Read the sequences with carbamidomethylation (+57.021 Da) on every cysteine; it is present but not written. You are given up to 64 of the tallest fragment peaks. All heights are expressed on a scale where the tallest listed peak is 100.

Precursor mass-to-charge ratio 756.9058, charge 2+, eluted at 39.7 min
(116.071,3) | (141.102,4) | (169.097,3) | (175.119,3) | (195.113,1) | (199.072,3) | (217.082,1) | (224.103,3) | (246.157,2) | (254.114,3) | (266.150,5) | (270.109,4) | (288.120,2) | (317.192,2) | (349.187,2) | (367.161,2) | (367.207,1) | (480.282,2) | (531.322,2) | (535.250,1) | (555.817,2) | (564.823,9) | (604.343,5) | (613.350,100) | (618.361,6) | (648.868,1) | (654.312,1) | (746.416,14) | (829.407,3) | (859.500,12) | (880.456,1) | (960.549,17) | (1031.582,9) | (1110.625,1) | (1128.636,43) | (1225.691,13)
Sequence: ESAPPATIQSTIAAR
Assignment confidence: high
Competing matches: none close
Chemical formula: C64H109N19O23; Share of listed intensity explained: 94%; Bond coverage: 12 of 14; Protein: C2H2-type domain-containing protein (SMACR_05322, A0A8S9A0G3); Position in protein: 214-228; Protein's organism: Sordaria macrospora; Measured neutral mass: 1511.797 Da; Stretches of unproven order: E1-S2, T11-I12
Fragment assignments: 175.119 y1 | 246.157 y2 | 317.192 y3 | 531.322 y5 | 618.361 y6 | 746.416 y7 | 859.500 y8 | 960.549 y9 | 1031.582 y10 | 1128.636 y11 | 564.823 y11^2+ | 1225.691 y12 | 613.350 y12^2+ | 648.868 y13^2+ | 217.082 b2 | 288.120 b3 | 654.312 b7 | 1110.625 y11-H2O | 555.817 y11-H2O^2+ | 604.343 y12-H2O^2+ | 199.072 b2-H2O | 270.109 b3-H2O | 367.161 b4-H2O | 535.250 b6-H2O | 141.102 AP-CO internal | 169.097 AP internal | 195.113 PP internal | 266.150 APP internal | 480.282 PPATI internal

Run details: Taxon: Sordaria macrospora. Sample conditions: strain: R19027 (wild type); genotype: wild type; genome: PRJNA391581; material: mycelium; time: 7 days; medium: BMM liquid medium; method: trypsin digestion, pH 8. The digestion used trypsin.